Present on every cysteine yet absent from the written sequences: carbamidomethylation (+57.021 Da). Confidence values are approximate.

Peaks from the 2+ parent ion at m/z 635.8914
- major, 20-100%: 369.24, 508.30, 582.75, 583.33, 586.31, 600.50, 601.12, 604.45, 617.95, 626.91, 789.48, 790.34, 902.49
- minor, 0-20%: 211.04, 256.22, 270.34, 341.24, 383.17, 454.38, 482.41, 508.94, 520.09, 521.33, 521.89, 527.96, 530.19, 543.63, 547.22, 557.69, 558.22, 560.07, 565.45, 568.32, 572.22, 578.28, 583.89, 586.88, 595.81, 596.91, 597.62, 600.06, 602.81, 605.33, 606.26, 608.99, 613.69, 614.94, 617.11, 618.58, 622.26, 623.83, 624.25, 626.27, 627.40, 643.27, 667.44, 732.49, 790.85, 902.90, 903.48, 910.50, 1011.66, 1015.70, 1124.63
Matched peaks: 547.22: y_5, 604.45: y_6, 732.49: y_7, 789.48: y_8, 902.49: y_9, 1015.70: y_10, 508.30: y_10++, 256.22: b_3, 369.24: b_4, 482.41: b_5, 667.44: b_7, 910.50: b_10, 1011.66: b_11, 1124.63: b_12, 521.33: b_6-H2O, 341.24: a_4, 454.38: a_5, 586.31: y_6-H2O or y_12++, 626.91: precursor-H2O++, 605.33: y_6 iso1, 790.34: y_8 iso1
Matches: {"VGVIIGKGGETIK": "99%"}
Theoretical neutral mass: 1269.7656 Da; Precursor error: +2.1 ppm; Intensity explained: 45%; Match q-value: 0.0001; Order not shown by the fragments: V1-V3, G9-E10

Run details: Organism of origin: Arabidopsis thaliana. Protease: trypsin. MS/MS on Orbitrap Fusion, fragmentation by CID. Fragment m/z values are accurate only to about 0.5.